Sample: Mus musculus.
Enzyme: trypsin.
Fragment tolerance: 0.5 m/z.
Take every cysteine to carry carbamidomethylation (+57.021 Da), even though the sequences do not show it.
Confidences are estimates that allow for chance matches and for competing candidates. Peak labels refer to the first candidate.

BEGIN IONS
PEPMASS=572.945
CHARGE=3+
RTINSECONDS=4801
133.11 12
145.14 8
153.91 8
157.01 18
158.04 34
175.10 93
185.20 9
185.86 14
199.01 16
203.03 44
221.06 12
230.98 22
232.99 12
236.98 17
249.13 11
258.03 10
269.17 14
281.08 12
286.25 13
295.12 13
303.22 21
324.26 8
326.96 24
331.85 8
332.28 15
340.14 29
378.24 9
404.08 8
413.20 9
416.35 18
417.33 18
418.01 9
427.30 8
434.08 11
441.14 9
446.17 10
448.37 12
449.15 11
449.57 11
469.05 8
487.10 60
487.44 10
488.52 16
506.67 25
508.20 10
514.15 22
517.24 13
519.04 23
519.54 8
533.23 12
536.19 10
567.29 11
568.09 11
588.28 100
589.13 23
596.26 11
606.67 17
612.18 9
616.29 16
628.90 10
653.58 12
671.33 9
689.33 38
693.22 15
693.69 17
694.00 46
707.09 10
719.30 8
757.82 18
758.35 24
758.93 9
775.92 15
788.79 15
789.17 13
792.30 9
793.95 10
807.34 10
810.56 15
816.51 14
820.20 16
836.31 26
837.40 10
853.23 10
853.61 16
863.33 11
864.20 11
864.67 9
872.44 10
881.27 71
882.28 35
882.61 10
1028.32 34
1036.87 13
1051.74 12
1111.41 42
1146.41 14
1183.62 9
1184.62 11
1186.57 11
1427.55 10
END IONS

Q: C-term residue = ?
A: R (arginine).

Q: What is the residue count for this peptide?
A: It contains 14 residues.

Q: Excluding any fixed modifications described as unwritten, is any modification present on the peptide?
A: No, there is none to report.

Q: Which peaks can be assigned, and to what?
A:
y1-H2O 157.01
y1-NH3 158.04
y1 175.10
b2 203.03
y2 303.22
y3 416.35
b7++ 441.14
y4 487.10
y5 588.28
y5 13C 589.13
y6-H2O 671.33
y6 689.33
y11++ 693.22
y12++ 758.35
y7 836.31
y7 13C 837.40
b7-H2O 863.33
b7 881.27
b7 13C 882.28
b8 1028.32
b9-H2O 1111.41

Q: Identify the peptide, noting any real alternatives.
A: SDEYRTEFTTALQR
Probability correct: 99%

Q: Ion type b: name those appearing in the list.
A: b2, b7 and b8.